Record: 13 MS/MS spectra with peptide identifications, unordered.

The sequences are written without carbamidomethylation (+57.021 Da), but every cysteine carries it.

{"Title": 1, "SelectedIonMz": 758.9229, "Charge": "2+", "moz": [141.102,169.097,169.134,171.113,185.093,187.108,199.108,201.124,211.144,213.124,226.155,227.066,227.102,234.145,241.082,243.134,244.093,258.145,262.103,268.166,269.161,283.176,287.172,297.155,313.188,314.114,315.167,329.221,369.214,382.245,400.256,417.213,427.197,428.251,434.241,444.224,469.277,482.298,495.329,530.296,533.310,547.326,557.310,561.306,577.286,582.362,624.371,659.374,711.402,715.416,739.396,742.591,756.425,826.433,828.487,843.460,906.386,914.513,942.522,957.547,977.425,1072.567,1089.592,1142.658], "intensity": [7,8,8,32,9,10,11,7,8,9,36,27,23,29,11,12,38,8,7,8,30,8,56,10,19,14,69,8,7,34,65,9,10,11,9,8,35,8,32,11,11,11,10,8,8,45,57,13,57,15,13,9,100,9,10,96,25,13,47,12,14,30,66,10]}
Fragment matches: 171.113 [b2], 244.093 [y2-H2O], 258.145 [b3], 262.103 [y2], 283.176 [int(PKG)], 287.172 [a4], 297.155 [b4-H2O], 313.188 [int(SPK)], 315.167 [b4], 382.245 [int(PKGV)], 400.256 [a5], 428.251 [b5], 495.329 [int(PKGVL)], 557.310 [b6-H2O], 624.371 [int(PKGVLE)], 659.374 [y6], 739.396 [y7-NH3], 756.425 [y7], 826.433 [y8-NH3], 843.460 [y8], 942.522 [y9], 1072.567 [y10-NH3], 1089.592 [y10], 1142.658 [b12]
Sequence: IGSGIFVSPKGVLEN (99%)
PTMs: none | Formula: C69H113N17O21

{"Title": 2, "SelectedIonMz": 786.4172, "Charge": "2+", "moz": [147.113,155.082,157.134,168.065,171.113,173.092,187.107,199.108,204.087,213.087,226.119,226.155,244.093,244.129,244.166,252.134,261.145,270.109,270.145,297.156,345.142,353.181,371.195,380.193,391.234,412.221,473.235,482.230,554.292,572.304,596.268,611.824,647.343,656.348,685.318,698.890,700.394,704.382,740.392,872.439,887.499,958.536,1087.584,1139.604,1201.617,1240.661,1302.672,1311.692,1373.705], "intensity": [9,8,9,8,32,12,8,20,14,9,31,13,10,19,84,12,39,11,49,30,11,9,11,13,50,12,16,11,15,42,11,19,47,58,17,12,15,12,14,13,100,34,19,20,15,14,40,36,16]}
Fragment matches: 244.093 [b3], 261.145 [y2], 270.109 [int(GPD)], 473.235 [b5], 554.292 [b6-H2O], 572.304 [b6], 611.824 [b13-H2O++], 647.343 [b14-H2O++], 656.348 [b14++], 700.394 [b7], 704.382 [b15-NH3++], 740.392 [b8-NH3], 872.439 [y9], 1139.604 [b12], 1240.661 [b13], 1311.692 [b14]
Sequence: GADKTVKGPDGLTALE (90%)
PTMs: none | Formula: C67H114N18O25

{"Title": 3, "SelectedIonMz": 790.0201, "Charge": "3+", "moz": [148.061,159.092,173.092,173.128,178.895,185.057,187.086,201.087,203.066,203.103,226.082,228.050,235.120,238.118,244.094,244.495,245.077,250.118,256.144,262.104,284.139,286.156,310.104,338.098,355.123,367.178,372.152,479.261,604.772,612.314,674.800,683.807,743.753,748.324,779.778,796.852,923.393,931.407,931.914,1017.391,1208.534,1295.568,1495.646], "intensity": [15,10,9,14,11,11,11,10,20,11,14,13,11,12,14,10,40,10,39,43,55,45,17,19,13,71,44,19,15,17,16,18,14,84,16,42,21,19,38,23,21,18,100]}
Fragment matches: 148.061 [y1], 159.092 [immonium W], 173.092 [int(AE-CO)], 185.057 [int(DS-H2O)], 201.087 [int(AE)], 203.066 [int(DS)], 244.094 [y2-H2O], 245.077 [y2-NH3], 256.144 [int(PW-CO)], 262.104 [y2], 284.139 [int(PW)], 372.152 [y3-H2O], 479.261 [b5], 604.772 [b12++], 612.314 [int(PWTVQ)], 674.800 [b14-H2O++], 683.807 [b14++], 748.324 [b15++], 796.852 [b16++], 931.407 [b18-H2O++], 931.914 [b18-H2O++ isotope], 1208.534 [b12], 1295.568 [b13], 1495.646 [b15]
Sequence: PGPNIGGDTHFDSAEPWTVQNE (90%)
PTMs: none | Formula: C103H146N28O37

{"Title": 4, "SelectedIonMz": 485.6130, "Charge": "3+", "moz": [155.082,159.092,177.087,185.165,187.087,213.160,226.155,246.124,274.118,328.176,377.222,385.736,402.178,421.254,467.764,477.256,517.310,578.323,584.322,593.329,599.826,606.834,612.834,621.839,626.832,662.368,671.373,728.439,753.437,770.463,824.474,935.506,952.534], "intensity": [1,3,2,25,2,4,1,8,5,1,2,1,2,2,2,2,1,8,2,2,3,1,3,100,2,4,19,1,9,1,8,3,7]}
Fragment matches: 159.092 [immonium W], 177.087 [y2], 185.165 [a2], 213.160 [b2], 246.124 [int(SW-CO)], 274.118 [int(SW)], 377.222 [y7-NH3++], 385.736 [y7++], 402.178 [int(SWQ)], 421.254 [y8++], 517.310 [y5], 578.323 [y10++], 612.834 [y11-H2O++], 621.839 [y11++], 662.368 [y12-H2O++], 671.373 [y12++], 753.437 [y7-NH3], 770.463 [y7], 824.474 [y8-NH3], 952.534 [y9-NH3]
Sequence: LVSWQAPRARITG (99%)
PTMs: none | Formula: C65H107N21O17

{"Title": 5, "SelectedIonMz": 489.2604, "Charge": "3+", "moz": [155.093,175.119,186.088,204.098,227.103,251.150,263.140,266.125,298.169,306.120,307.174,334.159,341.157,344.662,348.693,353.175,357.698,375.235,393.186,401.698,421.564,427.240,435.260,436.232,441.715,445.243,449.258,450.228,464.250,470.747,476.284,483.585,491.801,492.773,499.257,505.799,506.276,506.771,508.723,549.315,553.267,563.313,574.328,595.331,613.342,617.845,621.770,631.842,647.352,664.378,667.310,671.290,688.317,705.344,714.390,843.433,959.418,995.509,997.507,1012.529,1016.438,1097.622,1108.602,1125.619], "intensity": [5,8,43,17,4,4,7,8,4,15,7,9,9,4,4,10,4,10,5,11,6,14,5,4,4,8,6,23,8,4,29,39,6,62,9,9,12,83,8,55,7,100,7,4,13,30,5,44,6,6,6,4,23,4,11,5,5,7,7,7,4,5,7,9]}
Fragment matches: 186.088 [y2-H2O], 204.098 [y2], 251.150 [int(IH)], 266.125 [int(HQ)], 341.157 [y3], 344.662 [b5-NH3++], 353.175 [b5++], 393.186 [b6-NH3++], 401.698 [b6++], 436.232 [y4-H2O], 441.715 [b7-NH3++], 450.228 [b7++], 483.585 [precursor-NH3+++], 506.771 [b8++], 563.313 [b9++], 631.842 [b10++], 647.352 [y6-NH3], 664.378 [y6], 688.317 [b5-NH3], 705.344 [b5], 995.509 [b8-NH3], 1012.529 [b8], 1097.622 [a9], 1125.619 [b9]
Sequence: DRRYNPPIIHQG (99%)
PTMs: none | Formula: C64H100N22O18

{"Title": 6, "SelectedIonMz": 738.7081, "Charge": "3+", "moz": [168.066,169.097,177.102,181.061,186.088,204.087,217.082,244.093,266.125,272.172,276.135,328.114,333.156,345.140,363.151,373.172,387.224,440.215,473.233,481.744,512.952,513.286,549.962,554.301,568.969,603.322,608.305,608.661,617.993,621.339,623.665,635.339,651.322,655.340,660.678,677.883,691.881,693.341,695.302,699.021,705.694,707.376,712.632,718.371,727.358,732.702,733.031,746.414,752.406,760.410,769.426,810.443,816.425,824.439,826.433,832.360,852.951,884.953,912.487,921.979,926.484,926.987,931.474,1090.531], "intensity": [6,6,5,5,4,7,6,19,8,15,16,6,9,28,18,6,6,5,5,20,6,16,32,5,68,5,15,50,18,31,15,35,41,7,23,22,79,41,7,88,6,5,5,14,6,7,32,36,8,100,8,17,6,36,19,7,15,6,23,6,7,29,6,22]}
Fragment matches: 217.082 [y2-H2O], 333.156 [int(QGF)], 345.140 [y3-H2O], 363.151 [y3], 373.172 [b3], 481.744 [b7++], 635.339 [b10++], 691.881 [b11++], 695.302 [y6], 732.702 [precursor-H2O+++], 733.031 [precursor-NH3+++], 760.410 [b12++], 824.439 [b13++], 832.360 [y7], 852.951 [b14++], 926.484 [b15++]
Sequence: KEDRRYNPPIIHQGFQDT (90%)
PTMs: none | Formula: C97H148N30O30

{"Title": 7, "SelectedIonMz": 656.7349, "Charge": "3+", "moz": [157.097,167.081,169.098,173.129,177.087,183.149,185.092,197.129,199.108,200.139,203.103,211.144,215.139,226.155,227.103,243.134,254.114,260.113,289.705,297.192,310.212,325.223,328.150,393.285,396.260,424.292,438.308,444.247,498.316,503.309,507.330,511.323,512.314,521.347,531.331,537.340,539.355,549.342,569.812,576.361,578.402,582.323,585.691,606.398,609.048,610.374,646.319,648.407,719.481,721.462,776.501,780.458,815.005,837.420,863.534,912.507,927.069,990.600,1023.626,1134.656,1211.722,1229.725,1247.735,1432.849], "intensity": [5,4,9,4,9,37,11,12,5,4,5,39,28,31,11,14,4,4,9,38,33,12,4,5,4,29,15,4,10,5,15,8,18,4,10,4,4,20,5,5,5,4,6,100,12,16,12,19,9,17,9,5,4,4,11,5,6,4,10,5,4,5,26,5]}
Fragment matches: 197.129 [a2], 215.139 [y2], 297.192 [int(PAK)], 310.212 [y3-H2O], 325.223 [int(PKV)], 424.292 [int(PKVV)], 438.308 [int(IPKV)], 507.330 [int(PAKPL)], 521.347 [a5], 531.331 [b5-H2O], 549.342 [b5], 606.398 [int(PAKPLV)], 648.407 [b6], 721.462 [y7], 776.501 [b7], 815.005 [y16-H2O++], 863.534 [b8], 927.069 [b18++], 990.600 [y10-H2O], 1134.656 [b11], 1229.725 [b12-H2O], 1247.735 [b12]
Sequence: [Gln->pyro-Glu]-QIPKVVKSPSSLPAKPLVP (90%)
PTMs: cyclisation to pyroglutamate on the N-terminus | Formula: C93H158N22O24

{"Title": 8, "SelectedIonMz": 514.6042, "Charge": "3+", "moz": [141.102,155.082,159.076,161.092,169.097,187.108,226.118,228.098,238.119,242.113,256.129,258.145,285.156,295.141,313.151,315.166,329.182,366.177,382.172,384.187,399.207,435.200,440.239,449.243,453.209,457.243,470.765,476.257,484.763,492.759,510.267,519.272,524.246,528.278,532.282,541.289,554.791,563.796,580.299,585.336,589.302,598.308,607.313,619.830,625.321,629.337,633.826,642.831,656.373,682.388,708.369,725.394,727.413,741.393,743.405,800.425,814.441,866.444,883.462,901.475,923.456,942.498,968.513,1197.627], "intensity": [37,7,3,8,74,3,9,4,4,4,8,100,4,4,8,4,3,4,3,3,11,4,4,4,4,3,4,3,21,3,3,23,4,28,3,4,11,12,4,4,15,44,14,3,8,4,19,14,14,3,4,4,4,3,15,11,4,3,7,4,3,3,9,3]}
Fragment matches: 141.102 [int(PA-CO)], 155.082 [int(GP)], 159.076 [int(AS)], 161.092 [y2], 169.097 [int(PA)], 226.118 [int(GPA)], 238.119 [int(PAS-H2O)], 242.113 [int(SGP)], 256.129 [int(PAS)], 258.145 [y3], 313.151 [int(ASGP)], 315.166 [b3], 329.182 [y4], 440.239 [b10-H2O++], 449.243 [b10++], 484.763 [b11++], 519.272 [b12-H2O++], 528.278 [b12++], 554.791 [b13-H2O++], 563.796 [b13++], 585.336 [b6], 598.308 [b14-H2O++], 607.313 [b14++], 633.826 [b15-H2O++], 642.831 [b15++], 656.373 [b7], 725.394 [b8-H2O], 743.405 [b8], 800.425 [b9], 968.513 [b11]
Sequence: KADKAAASGPASASAPAA (99%)
PTMs: none | Formula: C64H108N20O24

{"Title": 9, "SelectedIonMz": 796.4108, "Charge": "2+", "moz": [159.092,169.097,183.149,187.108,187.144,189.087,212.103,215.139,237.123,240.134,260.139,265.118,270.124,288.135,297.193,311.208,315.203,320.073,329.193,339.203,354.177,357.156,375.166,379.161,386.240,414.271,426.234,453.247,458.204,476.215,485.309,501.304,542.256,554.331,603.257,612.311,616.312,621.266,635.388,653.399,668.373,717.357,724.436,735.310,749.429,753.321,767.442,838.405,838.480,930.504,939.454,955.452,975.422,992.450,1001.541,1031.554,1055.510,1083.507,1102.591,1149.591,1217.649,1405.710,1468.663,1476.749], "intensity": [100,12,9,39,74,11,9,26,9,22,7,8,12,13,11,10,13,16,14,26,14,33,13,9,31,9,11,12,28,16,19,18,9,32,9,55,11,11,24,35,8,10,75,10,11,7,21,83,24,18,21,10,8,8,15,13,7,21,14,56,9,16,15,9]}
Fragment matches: 159.092 [immonium W], 169.097 [y2-H2O], 187.108 [y2], 189.087 [b2], 240.134 [int(PAA)], 297.193 [int(VSK-H2O)], 315.203 [int(VSK)], 339.203 [int(PAAV)], 354.177 [int(NPAA)], 357.156 [b3-H2O], 375.166 [b3], 379.161 [int(TYN)], 386.240 [int(AVSK)], 414.271 [y4], 426.234 [int(PAAVS)], 458.204 [b4-H2O], 476.215 [b4], 501.304 [y5], 554.331 [int(PAAVSK)], 621.266 [b5-H2O], 653.399 [y7-H2O], 724.436 [y8-H2O], 735.310 [b6-H2O], 753.321 [b6], 975.422 [b9-NH3], 992.450 [b9], 1217.649 [y12], 1405.710 [b13], 1476.749 [b14]
Sequence: TSWTYNPAAVSKVAP (99%)
PTMs: none | Formula: C73H110N18O22

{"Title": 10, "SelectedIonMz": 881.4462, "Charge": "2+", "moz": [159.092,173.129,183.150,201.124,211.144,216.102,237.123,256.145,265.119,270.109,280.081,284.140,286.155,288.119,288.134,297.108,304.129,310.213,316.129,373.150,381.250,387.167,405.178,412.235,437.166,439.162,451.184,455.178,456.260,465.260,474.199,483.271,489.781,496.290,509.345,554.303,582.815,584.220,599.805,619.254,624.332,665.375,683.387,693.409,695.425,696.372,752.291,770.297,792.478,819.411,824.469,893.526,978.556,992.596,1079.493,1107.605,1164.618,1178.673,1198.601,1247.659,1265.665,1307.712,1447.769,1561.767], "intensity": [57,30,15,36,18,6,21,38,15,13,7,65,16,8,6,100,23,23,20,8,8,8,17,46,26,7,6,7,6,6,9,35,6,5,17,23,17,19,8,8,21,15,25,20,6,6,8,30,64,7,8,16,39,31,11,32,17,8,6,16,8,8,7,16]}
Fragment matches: 159.092 [immonium W], 173.129 [a2], 201.124 [b2], 270.109 [int(EGT-H2O)], 288.119 [int(EGT)], 297.108 [y2], 310.213 [int(PIV)], 373.150 [int(WEG)], 381.250 [int(APIV)], 412.235 [int(PWK)], 437.166 [y4-H2O], 451.184 [int(EGTY)], 455.178 [y4], 474.199 [int(WEGT)], 483.271 [int(PWKA)], 496.290 [int(PIVW)], 584.220 [y5], 665.375 [b6-H2O], 683.387 [b6], 693.409 [int(PWKAPI)], 752.291 [y6-H2O], 770.297 [y6], 893.526 [b8], 992.596 [b9], 1178.673 [b10], 1307.712 [b11], 1447.769 [b13-H2O], 1561.767 [y13]
Sequence: VTPWKAPIVWEGTYD (99%)
PTMs: none | Formula: C85H120N18O23

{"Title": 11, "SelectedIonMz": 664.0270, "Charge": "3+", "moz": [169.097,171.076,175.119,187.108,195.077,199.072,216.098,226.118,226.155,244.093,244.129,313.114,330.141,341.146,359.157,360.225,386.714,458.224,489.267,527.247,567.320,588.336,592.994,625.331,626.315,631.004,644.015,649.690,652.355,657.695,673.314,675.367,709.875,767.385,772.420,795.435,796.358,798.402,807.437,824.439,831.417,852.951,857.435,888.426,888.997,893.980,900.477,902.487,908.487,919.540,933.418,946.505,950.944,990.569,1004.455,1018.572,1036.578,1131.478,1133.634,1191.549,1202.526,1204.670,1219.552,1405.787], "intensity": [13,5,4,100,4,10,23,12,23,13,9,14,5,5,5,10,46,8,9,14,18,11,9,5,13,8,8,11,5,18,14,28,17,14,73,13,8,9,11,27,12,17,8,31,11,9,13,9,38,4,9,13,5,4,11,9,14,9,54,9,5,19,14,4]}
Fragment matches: 169.097 [y2-H2O], 187.108 [y2], 359.157 [int(DKD)], 458.224 [b4], 567.320 [y10++], 631.004 [y17+++], 673.314 [b6], 807.437 [y7], 824.439 [y15++], 857.435 [b8], 902.487 [b16++], 908.487 [y8], 1018.572 [y9-H2O], 1036.578 [y9], 1133.634 [y10], 1204.670 [y11]
Sequence: VDKDQSIAPKTTRVTYPA (99%)
PTMs: none | Formula: C87H144N24O29

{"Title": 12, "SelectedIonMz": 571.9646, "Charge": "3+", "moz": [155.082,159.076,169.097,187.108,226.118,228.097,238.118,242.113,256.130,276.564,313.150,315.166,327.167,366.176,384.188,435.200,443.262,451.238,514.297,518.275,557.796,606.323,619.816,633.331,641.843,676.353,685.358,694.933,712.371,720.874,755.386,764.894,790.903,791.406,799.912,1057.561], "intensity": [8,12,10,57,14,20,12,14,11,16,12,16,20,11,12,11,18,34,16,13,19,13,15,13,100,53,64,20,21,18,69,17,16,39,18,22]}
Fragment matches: 155.082 [int(GP)], 159.076 [int(AS)], 169.097 [y2-H2O], 187.108 [y2], 226.118 [int(GPA)], 242.113 [int(SGP)], 256.130 [y3-H2O], 313.150 [int(ASGP)], 315.166 [b3], 327.167 [y4-H2O], 443.262 [b4], 514.297 [b5], 557.796 [b12++], 606.323 [b13++], 633.331 [b14-NH3++], 641.843 [b14++], 676.353 [b15-H2O++], 685.358 [b15++], 720.874 [b16++], 755.386 [b17-H2O++], 790.903 [b18-H2O++], 799.912 [b18++], 1057.561 [b11]
Sequence: KADKADKAAASGPASASAP (99%)
PTMs: none | Formula: C71H120N22O27

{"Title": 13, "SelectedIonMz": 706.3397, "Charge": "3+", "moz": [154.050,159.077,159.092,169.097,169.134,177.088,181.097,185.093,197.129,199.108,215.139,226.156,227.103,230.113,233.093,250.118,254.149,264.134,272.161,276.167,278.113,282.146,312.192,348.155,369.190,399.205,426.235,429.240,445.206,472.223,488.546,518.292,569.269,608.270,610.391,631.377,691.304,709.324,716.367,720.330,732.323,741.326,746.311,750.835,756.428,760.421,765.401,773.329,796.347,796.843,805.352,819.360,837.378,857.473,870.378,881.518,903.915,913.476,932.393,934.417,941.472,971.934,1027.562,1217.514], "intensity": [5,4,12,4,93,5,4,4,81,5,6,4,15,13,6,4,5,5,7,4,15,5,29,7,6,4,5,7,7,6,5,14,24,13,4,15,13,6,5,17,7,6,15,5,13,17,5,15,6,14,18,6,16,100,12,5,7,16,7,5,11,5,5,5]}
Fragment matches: 197.129 [y2-H2O], 215.139 [y2], 312.192 [y3], 709.324 [b8-CH4SO], 732.323 [b14-H2O++], 741.326 [b14++], 773.329 [b8], 796.347 [b15-H2O++], 796.843 [b15-NH3++], 805.352 [b15++], 870.378 [b9], 1217.514 [b12]
Sequence: GPDGKGM[Oxidation]NPPSYYTQPVPVP (90%)
PTMs: oxidation on M7 | Formula: C95H141N23O30S

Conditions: Protease digestion: not performed. These spectra were measured on Q Exactive.